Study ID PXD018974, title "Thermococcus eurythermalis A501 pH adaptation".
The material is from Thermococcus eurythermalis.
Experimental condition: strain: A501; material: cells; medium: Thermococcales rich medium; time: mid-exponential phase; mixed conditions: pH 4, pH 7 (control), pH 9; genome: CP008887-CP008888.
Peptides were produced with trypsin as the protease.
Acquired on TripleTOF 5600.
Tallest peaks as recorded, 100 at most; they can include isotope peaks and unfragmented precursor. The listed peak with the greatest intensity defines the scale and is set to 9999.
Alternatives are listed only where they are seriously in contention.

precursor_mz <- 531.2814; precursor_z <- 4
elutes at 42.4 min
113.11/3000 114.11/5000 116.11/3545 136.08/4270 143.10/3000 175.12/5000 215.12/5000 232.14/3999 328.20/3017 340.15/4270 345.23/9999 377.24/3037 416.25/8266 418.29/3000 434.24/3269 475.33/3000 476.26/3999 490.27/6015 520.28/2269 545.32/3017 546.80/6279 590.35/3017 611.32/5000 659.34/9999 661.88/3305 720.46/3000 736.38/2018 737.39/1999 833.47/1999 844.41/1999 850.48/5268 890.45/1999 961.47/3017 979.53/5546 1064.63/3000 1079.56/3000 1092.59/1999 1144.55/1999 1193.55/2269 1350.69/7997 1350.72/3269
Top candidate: [+304.2054]-ERYPELEEINEALGR - 99%
Modifications: an iTRAQ 8-plex tag on the N-terminus | Formula: C85[13C]7H148N25[15N]O31 | Theoretical neutral mass: 2121.1009 Da | Matched intensity: 68% | Bond coverage: 12 of 14 | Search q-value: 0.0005 | From protein: Indolepyruvate oxidoreductase subunit B (TEU_00955, A0A097QRC0) | Protein positions: 109-123 | Species: Thermococcus eurythermalis | Residues whose order the peaks leave open: E1-R2, Y3-P4
Marked peaks: 113.11 tag reporter, 114.11 tag reporter, 116.11 tag reporter, 136.08 imm. Y, 175.12 y1+, 215.12 y2-NH3+, 232.14 y2+, 328.20 y3-NH3+, 345.23 y3+, 416.25 y4+, 490.27 b5++, 545.32 y5+, 546.80 b6++, 590.35 b2+, 611.32 b7++, 659.34 y6+, 736.38 b3-NH3+, 833.47 b4-NH3+, 850.48 b4+, 961.47 b5-H2O+, 979.53 b5+, 1092.59 b6+, 1350.69 b8+